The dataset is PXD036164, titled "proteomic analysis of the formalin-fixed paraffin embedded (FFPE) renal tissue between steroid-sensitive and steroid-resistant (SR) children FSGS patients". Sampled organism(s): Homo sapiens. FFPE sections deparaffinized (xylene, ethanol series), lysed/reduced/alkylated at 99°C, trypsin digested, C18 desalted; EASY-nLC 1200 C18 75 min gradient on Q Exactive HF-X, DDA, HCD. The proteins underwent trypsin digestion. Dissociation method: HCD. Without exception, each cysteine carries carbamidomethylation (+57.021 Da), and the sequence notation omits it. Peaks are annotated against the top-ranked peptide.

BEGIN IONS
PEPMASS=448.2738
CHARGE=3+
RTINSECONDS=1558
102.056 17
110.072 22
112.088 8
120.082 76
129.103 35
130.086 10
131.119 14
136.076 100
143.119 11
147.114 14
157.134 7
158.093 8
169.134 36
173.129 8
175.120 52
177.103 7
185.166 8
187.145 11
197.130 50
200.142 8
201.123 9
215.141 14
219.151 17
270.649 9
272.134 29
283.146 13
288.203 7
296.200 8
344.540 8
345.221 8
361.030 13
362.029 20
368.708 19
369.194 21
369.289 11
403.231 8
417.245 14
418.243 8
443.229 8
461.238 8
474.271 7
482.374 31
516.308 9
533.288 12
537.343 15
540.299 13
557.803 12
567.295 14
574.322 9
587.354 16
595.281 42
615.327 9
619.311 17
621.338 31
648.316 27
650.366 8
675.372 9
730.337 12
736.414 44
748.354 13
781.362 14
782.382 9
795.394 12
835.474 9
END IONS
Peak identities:
m/z 147.114: y1
m/z 461.238: y4
m/z 574.322: y5
m/z 675.372: y6
m/z 129.103: y1-H2O
m/z 130.086: y1-NH3
m/z 443.229: y4-H2O
m/z 537.343: b5-H2O
m/z 102.056: a1
m/z 215.141: a2
First choice: EIAKLITLEQGK - probable, 90%
Mods: none
Molecular formula: C60H107N15O19
Theoretical neutral mass: 1341.7868 Da
Error: +9.5 ppm
Cleavages seen: 4 of 11
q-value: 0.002
Order not shown by the fragments: E1-I6, E9-G11